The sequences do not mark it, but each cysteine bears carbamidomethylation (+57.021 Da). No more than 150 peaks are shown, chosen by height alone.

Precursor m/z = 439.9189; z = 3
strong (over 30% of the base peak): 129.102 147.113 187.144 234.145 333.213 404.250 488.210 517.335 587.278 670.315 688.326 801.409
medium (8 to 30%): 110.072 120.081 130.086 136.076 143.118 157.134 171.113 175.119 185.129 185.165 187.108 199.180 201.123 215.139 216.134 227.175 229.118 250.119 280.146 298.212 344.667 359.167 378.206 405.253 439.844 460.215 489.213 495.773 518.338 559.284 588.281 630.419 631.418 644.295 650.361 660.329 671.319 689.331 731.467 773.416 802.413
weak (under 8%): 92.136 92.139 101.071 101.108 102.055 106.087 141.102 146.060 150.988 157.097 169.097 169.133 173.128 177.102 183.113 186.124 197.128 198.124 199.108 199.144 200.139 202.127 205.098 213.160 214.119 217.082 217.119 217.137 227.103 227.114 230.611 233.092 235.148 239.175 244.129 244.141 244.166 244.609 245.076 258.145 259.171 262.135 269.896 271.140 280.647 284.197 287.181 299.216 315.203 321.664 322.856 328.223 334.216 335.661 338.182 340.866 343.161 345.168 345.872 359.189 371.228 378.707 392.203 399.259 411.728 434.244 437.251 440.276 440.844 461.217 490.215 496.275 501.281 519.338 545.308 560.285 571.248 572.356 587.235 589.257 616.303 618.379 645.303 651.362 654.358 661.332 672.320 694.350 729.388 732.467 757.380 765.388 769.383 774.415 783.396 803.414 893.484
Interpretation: SRDEVTLIAVSK
Assignment confidence: 0.99
Molecular formula: C56H100N16O20
Calculated mass: 1316.7300 Da
Mass error: +3.7 ppm
Intensity explained: 79%
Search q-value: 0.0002
From protein: Pyridoxal phosphate homeostasis protein (RIL182_01928, C7GEA9)
Protein's organism: Roseburia intestinalis
Residues the ladder does not order: S1-R2
Interpreted peaks: imm. K (101.11); imm. E (102.06); y1-H2O (129.10); y1-NH3 (130.09); internal-AV-CO (143.12); y1 (147.11); internal-IA-CO (157.13); internal-VS-H2O (169.10); internal-AV (171.11); internal-VT-CO (173.13); internal-VT-H2O (183.11); internal-IA (185.13); internal-VS (187.11); internal-TL-CO (187.14); internal-TL-H2O (197.13); internal-LI-CO (199.18); internal-VT (201.12); internal-VT iso1 (202.13); internal-TL (215.14); y2-H2O (216.13); internal-DE-CO (217.08); y2-NH3 (217.12); y2-H2O iso1 (217.14); b2-NH3 (227.11); internal-LI (227.18); internal-EV (229.12); y2 (234.15); y2 iso1 (235.15); b2 (244.14); b4^2+ (244.61); internal-DE (245.08); internal-AVS (258.15); y5^2+ (259.17); internal-IAV (284.20); internal-LIA (298.21); internal-LIA iso1 (299.22); y3-H2O (315.20); internal-TLI (328.22); y3 (333.21); y3 iso1 (334.22); b6-H2O^2+ (335.66); b6^2+ (344.67); b6^2+ iso1 (345.17); b3 (359.17); internal-IAVS (371.23); b7-H2O^2+ (392.20); internal-TLIA (399.26); y4 (404.25); y4 iso1 (405.25); precursor-NH3^3+ (434.24); a4 (460.22); a4 iso1 (461.22); b4 (488.21); b4 iso1 (489.21); b4 iso2 (490.22); y5 (517.34); y5 iso1 (518.34); y5 iso2 (519.34); a5 (559.28); a5 iso1 (560.29); b5 (587.28); b5 iso1 (588.28); y6 (630.42); y6 iso1 (631.42); a6 (660.33); a6 iso1 (661.33); b6-H2O (670.32); b6-H2O iso1 (671.32); b6-H2O iso2 (672.32); b6 (688.33); b6 iso1 (689.33); y7 (731.47); y7 iso1 (732.47); a7 (773.42); a7 iso1 (774.42); b7-H2O (783.40); b7 (801.41); b7 iso1 (802.41); b7 iso2 (803.41)

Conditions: The sample material stems from Roseburia intestinalis L1-82. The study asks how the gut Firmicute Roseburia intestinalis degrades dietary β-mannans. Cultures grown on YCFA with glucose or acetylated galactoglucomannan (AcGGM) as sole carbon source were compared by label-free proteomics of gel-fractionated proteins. Sample details: strain: L1-82; genome: PRJNA30005; medium: YCFA with 0.5% acetylated galactoglucomannan; time: mid-exponential phase. The protease here was trypsin. Instrument: Q Exactive (fragmentation by HCD).